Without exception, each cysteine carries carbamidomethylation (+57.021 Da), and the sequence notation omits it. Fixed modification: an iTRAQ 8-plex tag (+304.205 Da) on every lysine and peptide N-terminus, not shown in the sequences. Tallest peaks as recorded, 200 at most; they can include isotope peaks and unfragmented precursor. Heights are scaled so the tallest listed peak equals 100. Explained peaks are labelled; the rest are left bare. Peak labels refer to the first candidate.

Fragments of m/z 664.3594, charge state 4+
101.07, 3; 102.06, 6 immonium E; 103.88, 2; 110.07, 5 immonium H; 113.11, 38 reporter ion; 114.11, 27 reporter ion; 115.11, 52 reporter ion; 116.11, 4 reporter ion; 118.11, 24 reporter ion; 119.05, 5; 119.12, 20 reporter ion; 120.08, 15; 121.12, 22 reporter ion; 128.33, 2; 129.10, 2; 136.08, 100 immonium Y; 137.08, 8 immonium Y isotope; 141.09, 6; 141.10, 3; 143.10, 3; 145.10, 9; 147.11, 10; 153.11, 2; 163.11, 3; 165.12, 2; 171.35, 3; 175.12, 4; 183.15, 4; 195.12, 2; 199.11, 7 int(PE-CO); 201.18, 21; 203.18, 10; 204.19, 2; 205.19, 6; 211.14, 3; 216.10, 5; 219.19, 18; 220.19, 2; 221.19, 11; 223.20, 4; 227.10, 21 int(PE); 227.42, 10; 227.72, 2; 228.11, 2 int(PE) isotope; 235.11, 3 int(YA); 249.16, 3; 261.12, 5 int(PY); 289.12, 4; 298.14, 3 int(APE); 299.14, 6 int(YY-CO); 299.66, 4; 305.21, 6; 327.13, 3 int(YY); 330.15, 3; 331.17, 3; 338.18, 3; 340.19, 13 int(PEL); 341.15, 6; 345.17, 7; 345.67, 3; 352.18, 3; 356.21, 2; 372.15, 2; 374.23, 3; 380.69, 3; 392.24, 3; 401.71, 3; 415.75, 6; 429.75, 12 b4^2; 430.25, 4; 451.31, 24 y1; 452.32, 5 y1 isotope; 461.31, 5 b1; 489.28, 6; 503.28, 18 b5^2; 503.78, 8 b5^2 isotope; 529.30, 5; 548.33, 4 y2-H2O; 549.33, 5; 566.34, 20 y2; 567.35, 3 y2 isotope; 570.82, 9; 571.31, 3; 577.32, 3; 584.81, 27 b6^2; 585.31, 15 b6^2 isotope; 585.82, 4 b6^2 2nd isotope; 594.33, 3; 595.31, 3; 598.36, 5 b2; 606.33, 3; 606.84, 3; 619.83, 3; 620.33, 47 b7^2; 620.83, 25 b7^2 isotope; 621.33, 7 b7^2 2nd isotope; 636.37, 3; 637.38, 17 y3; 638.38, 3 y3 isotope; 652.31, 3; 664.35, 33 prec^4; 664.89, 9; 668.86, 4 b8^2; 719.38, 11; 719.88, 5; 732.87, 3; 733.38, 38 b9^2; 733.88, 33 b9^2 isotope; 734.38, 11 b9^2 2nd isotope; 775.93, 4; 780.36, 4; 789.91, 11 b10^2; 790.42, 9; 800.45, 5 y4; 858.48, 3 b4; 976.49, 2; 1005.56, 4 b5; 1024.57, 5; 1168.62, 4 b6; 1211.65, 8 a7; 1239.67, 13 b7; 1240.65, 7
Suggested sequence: RHPYFYAPELLYYAN(+0.98)K (almost certain, 99%)
Mods: deamidation on N15
Chemical formula: C114[13C]14H184N28[15N]2O31
Error: -2.6 ppm
Bonds covered: 13 of 15
Precursor neutral mass: 2653.408 Da

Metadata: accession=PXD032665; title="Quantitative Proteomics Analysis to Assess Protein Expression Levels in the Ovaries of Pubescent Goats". Sample from Capra hircus. The sample: strain: Anhui white goat; material: ovary; itraq mix: prepubertal and pubertal ovaries. Proteolysis: trypsin. Instrument: Q Exactive HF.